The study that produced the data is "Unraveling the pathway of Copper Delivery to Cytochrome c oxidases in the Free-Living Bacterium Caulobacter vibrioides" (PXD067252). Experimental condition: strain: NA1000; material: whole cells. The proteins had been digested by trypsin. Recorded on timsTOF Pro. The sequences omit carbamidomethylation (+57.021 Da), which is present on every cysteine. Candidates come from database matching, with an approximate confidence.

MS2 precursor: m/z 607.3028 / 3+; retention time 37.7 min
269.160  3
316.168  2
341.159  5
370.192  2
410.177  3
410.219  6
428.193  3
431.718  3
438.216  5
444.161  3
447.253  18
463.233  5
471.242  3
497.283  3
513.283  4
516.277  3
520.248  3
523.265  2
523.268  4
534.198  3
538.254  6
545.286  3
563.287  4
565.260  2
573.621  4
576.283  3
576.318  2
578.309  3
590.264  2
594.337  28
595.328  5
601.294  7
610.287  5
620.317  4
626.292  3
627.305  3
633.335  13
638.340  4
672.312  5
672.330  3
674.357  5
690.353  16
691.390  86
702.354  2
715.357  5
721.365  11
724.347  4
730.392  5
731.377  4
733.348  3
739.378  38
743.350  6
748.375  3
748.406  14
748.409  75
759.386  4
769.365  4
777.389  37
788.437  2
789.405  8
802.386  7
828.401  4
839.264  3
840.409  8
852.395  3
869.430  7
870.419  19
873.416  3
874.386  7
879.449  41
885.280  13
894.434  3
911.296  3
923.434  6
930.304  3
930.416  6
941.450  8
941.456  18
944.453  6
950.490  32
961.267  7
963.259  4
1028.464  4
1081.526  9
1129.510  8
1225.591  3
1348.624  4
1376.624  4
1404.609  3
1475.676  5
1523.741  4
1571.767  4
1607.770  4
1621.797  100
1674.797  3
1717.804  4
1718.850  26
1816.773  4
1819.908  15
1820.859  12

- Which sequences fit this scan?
  TPPGWSLMAMGPPNHVK
Est. probability: 0.99

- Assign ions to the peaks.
  1621.797 = y(15), 691.390 = y(6), 748.409 = y(7), 879.449 = y(8), 739.378 = b(7), 950.490 = y(9), 594.337 = y(5), 1718.850 = y(16), 870.419 = b(8), 941.456 = b(9), 1819.908 = precursor, 721.365 = b(7)-18, 1081.526 = y(10), 1129.510 = b(11), 601.294 = precursor-18^3, 438.216 = internal PPGW, 341.159 = internal PGW, 674.357 = y(6)-17, 573.621 = y(16)^3, 828.401 = b(16)-18^2, 731.377 = y(7)-17, 428.193 = internal PGWS, 431.718 = y(8)-17^2, 497.283 = y(4), 545.286 = internal PPNHV, 626.292 = b(6), 316.168 = internal LMA